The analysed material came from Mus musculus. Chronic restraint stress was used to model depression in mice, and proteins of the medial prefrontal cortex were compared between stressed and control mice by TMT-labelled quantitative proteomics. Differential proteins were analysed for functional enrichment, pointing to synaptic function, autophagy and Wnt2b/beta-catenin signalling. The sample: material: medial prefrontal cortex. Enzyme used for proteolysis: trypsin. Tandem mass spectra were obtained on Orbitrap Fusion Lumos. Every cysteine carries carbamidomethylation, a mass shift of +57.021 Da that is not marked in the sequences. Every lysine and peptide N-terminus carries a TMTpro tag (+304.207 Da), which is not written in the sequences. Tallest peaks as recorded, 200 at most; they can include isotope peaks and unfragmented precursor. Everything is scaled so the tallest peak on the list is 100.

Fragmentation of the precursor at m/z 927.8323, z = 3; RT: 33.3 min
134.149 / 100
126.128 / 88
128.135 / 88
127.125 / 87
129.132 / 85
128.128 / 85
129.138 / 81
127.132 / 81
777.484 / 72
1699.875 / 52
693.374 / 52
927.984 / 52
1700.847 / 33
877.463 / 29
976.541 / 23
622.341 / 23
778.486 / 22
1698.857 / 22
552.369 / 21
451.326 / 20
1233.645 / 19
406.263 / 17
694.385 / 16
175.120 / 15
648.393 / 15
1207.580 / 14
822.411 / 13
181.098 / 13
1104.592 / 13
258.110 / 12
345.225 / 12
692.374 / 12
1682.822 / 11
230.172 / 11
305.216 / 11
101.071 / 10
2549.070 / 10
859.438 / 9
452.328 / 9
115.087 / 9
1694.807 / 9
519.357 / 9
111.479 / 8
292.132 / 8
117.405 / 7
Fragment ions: y_1 +K 451.33, y_2 +T 552.37, y_4 +PQ 777.48, b_3 +ETS 622.34, b_4 +A 693.37, b_6 +PS 877.46, b_7 +V 976.54, b_8 +Q 1104.59, b_9 +E 1233.65, b_6-H2O 859.44, a_1 406.26, int QE 258.11, immonium Q 101.07, whole tag 305.22, tag reporter 126.13, tag reporter 127.13, tag reporter 127.13, tag reporter 128.13, tag reporter 128.14, tag reporter 129.13, tag reporter 129.14, tag reporter 134.15, y_1 iso1 452.33, y_4 iso1 778.49
Proposed sequence: ETSAPSVQEPTLTETEPQTK
Conf.: 90%
Modified residues: only the fixed ones
Molecular formula: C107[13C]14H199N25[15N]4O44
Calculated mass: 2780.4577 Da
Mass error: +6.2 ppm
Bonds covered: 9 of 19
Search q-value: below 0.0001
Source protein: Microtubule-associated protein 2 (Map2, P20357)
Protein positions: 420-439
Taxon: Mus musculus
Order not fixed by the main ion series: E1-S3, P5-S6, P10-E16, P17-Q18
Probably mixed in: TLEQQENFSEVAR (2+), giving y_1 175.12, y_3 345.23, b_3 648.39, y_7 822.41, y_10 1207.58